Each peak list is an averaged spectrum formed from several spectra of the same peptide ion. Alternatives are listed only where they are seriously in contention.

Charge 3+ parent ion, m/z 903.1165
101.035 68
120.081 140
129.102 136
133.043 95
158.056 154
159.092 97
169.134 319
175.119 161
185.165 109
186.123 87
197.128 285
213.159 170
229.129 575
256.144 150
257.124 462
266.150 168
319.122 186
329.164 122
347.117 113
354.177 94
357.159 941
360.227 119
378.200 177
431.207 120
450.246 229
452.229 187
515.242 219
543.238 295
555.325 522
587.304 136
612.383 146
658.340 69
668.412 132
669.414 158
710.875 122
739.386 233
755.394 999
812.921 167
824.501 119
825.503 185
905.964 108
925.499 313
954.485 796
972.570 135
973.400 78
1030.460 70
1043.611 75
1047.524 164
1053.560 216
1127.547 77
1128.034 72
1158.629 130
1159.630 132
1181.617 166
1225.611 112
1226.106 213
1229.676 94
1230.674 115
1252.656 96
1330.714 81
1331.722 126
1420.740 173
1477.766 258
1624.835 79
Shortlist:
1. GGIPL(+15.99)C(+57.02)WPWFGPAAQQGLPAHGFAR [99%]
Calculated monoisotopic mass: 2706.3278 Da
Explained intensity: 51%
Ions assigned: 120.08 is imm. F | 133.04 is imm. C(cam) | 159.09 is imm. W | 175.12 is y1 | 229.13 is y2-NH3 | 257.12 is int QQ | 319.12 is int C(+57.02)W-CO | 347.12 is int C(+57.02)W | 378.20 is y7++ | 431.21 is int PWF | 450.25 is y4 | 587.30 is y5 | 658.34 is y6 | 710.88 is y14++ | 739.39 is y15++ | 755.39 is y7 | 812.92 is y16++ | 905.96 is y17++ | 925.50 is y9 | 954.49 is y18++ | 1047.52 is y19++ | 1053.56 is y10 | 1127.55 is y20++ | 1128.03 is y20++ 13C | 1181.62 is y11 | 1252.66 is y12 | 1420.74 is y14 | 1477.77 is y15 | 1624.84 is y16

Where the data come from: The sample under study is from Escherichia coli. Ion dissociation was performed by HCD.